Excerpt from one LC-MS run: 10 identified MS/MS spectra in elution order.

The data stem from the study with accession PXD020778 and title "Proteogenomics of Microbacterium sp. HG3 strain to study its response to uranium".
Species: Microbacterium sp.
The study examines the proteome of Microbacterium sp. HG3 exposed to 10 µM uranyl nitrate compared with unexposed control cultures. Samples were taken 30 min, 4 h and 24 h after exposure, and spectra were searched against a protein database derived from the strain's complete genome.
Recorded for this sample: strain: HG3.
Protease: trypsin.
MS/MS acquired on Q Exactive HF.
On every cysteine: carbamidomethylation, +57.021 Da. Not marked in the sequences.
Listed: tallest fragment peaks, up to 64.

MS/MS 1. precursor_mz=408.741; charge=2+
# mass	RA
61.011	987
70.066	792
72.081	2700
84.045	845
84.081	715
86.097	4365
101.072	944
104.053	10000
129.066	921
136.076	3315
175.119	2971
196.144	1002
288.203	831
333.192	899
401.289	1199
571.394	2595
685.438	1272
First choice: MNGLLLR [98%]
Share of listed intensity explained: 64%
Observed mass: 815.467 Da
Peak labels: 86.097: immonium L/I | 104.053: immonium M | 175.119: y1 | 288.203: y2 | 401.289: y3 | 571.394: y5 | 685.438: y6

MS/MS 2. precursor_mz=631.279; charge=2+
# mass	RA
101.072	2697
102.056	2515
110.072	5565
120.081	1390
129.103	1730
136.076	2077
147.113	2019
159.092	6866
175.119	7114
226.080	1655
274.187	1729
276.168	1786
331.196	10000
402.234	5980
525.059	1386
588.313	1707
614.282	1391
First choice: ENEDWWAPSK [90%]
Share of listed intensity explained: 56%
Observed mass: 1260.543 Da
Peak labels: 102.056: a1 | 129.103: y1-H2O | 147.113: y1 | 159.092: immonium W | 226.080: b2-H2O | 331.196: y3 | 402.234: y4 | 588.313: y5

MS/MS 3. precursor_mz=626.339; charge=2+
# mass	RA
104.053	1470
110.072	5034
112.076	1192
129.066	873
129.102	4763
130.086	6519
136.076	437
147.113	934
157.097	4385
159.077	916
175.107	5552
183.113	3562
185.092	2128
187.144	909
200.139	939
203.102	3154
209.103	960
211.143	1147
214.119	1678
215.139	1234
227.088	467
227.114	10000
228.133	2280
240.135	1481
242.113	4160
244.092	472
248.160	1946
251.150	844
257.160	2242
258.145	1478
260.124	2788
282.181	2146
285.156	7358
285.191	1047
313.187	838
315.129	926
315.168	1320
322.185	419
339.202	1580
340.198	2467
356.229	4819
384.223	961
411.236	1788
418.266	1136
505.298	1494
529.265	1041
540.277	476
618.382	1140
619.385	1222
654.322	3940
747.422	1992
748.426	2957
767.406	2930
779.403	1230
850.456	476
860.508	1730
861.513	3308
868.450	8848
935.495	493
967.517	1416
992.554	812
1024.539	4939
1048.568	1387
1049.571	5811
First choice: AGVGVTLNEALHA [99%]
Share of listed intensity explained: 46%
Observed mass: 1250.663 Da
Peak labels: 110.072: immonium H | 129.066: b2 | 200.139: a3 | 209.103: y2-H2O | 214.119: int. GVG | 227.114: y2 | 228.133: b3 | 240.135: int. GVT-H2O | 257.160: a4 | 258.145: int. GVT | 285.156: b4 | 313.187: int. GVGV | 315.129: int. NEA | 322.185: y3-H2O | 340.198: y3 | 356.229: a5 | 384.223: b5 | 411.236: y4 | 540.277: y5 | 654.322: y6 | 767.406: y7 | 868.450: y8 | 967.517: y9 | 1024.539: y10

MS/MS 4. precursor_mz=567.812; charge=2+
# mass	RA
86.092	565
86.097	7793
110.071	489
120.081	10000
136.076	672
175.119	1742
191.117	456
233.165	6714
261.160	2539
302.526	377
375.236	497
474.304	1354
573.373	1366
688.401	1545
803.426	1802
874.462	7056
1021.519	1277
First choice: LFADDVVSLR [99%]
Share of listed intensity explained: 92%
Observed mass: 1133.609 Da
Peak labels: 86.097: immonium L/I | 120.081: immonium F | 175.119: y1 | 233.165: a2 | 261.160: b2 | 375.236: y3 | 474.304: y4 | 573.373: y5 | 688.401: y6 | 803.426: y7 | 874.462: y8

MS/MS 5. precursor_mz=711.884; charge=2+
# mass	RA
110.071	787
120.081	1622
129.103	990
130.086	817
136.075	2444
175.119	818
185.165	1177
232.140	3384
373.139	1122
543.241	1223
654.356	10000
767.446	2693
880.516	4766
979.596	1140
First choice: ADADAVLLPPLDGR [99%]
Share of listed intensity explained: 76%
Observed mass: 1421.753 Da
Peak labels: 175.119: y1 | 232.140: y2 | 373.139: b4 | 543.241: b6 | 654.356: y6 | 767.446: y7 | 880.516: y8 | 979.596: y9

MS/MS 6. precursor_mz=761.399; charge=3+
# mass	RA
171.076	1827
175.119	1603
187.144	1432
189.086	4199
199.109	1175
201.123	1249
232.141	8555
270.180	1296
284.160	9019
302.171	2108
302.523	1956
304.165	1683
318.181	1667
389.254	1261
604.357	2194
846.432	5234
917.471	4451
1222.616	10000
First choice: STLFGVLAGDVPAHAGTVELDGR [90%]
Share of listed intensity explained: 87%
Observed mass: 2281.175 Da
Peak labels: 171.076: b2-H2O | 175.119: y1 | 189.086: b2 | 201.123: int. TV | 232.141: y2 | 270.180: int. GVL | 284.160: b3-H2O | 302.171: b3 | 304.165: int. FGV | 318.181: int. LFG | 846.432: y8 | 917.471: y9 | 1222.616: y12

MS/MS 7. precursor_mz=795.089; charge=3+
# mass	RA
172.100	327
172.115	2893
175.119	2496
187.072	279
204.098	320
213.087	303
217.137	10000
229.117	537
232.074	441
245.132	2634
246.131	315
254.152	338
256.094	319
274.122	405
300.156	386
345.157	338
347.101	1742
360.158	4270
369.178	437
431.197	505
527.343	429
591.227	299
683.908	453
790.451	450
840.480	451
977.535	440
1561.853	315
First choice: MLDACLTPDLAAEITLQPVRR [90%]
Share of listed intensity explained: 81%
Observed mass: 2382.245 Da
Peak labels: 175.119: y1 | 187.072: int. DA | 213.087: int. PD | 217.137: a2 | 229.117: int. LD | 232.074: int. AC | 245.132: b2 | 274.122: int. CL | 300.156: int. LDA | 345.157: int. ACL | 347.101: int. DAC | 360.158: b3 | 431.197: b4 | 527.343: y4 | 591.227: b5 | 683.908: y12++ | 840.480: y15++

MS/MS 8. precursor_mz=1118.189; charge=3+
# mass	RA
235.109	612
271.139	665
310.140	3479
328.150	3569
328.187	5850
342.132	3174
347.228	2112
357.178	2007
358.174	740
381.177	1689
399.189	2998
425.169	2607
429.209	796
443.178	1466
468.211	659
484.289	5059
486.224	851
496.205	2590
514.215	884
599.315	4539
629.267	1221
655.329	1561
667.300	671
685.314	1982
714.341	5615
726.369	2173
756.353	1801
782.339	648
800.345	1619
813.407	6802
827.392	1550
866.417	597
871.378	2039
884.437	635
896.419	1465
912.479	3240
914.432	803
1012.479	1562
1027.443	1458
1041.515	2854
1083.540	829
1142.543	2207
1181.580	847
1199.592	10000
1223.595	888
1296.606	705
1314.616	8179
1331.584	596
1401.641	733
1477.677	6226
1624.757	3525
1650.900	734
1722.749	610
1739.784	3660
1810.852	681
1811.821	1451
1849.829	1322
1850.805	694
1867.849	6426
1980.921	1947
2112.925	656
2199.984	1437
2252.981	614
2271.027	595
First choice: IVDPETASAQAASMLGADFYDGTEVVDDHTVK [99%]
Share of listed intensity explained: 75%
Observed mass: 3351.545 Da
Peak labels: 271.139: int. AQA | 310.140: int. PET-H2O | 328.150: int. PET | 328.187: b3 | 342.132: int. DPE | 347.228: y3 | 357.178: int. LGAD | 358.174: int. ASAQ | 399.189: int. PETA | 443.178: int. DPET | 484.289: y4 | 599.315: y5 | 655.329: b6 | 714.341: y6 | 726.369: b7 | 813.407: b8 | 866.417: b9-H2O | 884.437: b9 | 912.479: y8 | 1012.479: b10 | 1041.515: y9 | 1083.540: b11 | 1181.580: y11-H2O | 1199.592: y11 | 1223.595: b13-H2O | 1296.606: y12-H2O | 1314.616: y12 | 1477.677: y13 | 1624.757: y14 | 1722.749: y15-NH3 | 1739.784: y15 | 1849.829: y17-H2O | 1850.805: y17-NH3 | 1867.849: y17 | 1980.921: y18 | 2252.981: y21-NH3

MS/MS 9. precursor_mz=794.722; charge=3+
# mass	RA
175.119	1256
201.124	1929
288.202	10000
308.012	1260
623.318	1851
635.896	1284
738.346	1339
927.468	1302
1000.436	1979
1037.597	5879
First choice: VEQEVLQAAVSEVFDDGYDIR [90%]
Share of listed intensity explained: 65%
Observed mass: 2381.144 Da
Peak labels: 175.119: y1 | 201.124: a2 | 288.202: y2 | 623.318: y5 | 738.346: y6 | 1000.436: y8

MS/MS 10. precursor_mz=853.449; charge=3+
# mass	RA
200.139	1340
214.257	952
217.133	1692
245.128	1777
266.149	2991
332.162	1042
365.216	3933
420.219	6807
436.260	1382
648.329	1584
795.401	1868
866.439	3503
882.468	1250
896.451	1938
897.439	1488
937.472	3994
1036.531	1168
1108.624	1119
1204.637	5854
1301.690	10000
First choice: QVASLGGDVSPFVPPAVAAFLDTGSR [90%]
Share of listed intensity explained: 89%
Observed mass: 2557.325 Da
Peak labels: 200.139: a2 | 245.128: y2-NH3 | 266.149: int. PPA | 332.162: int. SPF | 365.216: int. VPPA | 420.219: y4 | 648.329: y6 | 795.401: y7 | 866.439: y8 | 896.451: b10-H2O | 897.439: b10-NH3 | 937.472: y9 | 1036.531: y10 | 1204.637: y12 | 1301.690: y13